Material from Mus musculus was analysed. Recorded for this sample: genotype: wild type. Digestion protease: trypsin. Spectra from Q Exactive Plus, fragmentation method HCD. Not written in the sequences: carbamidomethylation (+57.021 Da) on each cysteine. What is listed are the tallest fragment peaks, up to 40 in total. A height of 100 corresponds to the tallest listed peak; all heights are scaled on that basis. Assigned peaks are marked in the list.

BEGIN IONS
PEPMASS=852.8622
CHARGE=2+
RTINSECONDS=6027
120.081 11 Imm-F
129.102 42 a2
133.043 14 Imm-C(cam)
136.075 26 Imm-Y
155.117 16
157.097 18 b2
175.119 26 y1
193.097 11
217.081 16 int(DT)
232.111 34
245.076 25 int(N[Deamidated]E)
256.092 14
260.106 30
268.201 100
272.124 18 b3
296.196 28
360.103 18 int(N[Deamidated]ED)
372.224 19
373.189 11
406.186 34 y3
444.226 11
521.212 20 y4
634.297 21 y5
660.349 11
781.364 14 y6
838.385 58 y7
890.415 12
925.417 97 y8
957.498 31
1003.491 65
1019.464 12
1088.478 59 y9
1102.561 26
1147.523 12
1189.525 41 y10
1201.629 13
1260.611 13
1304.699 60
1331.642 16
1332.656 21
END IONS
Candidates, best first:
* GVN[Deamidated]EDTYSGFLDCAR: 99%
Modified residues: deamidation on N3
Mass error: +0.1 ppm
Intensity explained: 50%
Cleavages seen: 11 of 14
Protein's organism: Mus musculus